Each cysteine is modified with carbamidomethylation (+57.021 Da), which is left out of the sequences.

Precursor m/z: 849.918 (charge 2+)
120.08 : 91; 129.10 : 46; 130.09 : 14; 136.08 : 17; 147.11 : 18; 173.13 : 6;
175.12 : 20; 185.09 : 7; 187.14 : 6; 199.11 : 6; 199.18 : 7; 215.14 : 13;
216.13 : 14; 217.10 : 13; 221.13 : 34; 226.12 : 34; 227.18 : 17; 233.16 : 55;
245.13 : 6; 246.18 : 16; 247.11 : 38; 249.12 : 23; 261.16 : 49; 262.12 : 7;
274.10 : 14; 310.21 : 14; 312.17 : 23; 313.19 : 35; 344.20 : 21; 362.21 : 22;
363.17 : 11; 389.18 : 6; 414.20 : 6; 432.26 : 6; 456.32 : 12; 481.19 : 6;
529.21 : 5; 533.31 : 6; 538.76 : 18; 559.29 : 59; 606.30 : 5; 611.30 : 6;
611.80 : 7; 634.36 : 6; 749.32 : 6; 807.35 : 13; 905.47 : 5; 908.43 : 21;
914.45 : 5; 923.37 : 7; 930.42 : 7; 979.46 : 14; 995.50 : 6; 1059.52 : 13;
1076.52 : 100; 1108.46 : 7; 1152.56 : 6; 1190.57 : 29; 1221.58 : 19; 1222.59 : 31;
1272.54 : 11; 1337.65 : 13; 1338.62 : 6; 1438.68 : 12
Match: FLTFNPANCTTWVK, near certain
Mods: only the fixed ones; Formula: C79H115N19O21S; Calculated monoisotopic mass: 1697.8236 Da; Intensity explained: 55%; Cleavages seen: 11 of 13; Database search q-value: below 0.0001; Protein's organism: Nematostella vectensis
Identified fragments: 147.11 (y1); 246.18 (y2); 432.26 (y3); 533.31 (y4); 634.36 (y5); 908.43 (y7); 979.46 (y8); 1076.52 (y9); 538.76 (y9^2); 1190.57 (y10); 1438.68 (y12); 261.16 (b2); 362.21 (b3); 129.10 (y1-H2O); 130.09 (y1-NH3); 344.20 (b3-H2O); 606.30 (b5-NH3); 233.16 (a2); 187.14 (internal LT-CO); 215.14 (internal LT); 221.13 (internal TF-CO); 249.12 (internal TF); 262.12 (internal FN); 363.17 (internal TFN); 389.18 (internal TTW); 120.08 (F immonium)

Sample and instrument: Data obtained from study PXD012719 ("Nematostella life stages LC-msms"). Organism(s): Nematostella vectensis. Peptides were produced with trypsin as the protease. Data were collected with HCD fragmentation on Q Exactive.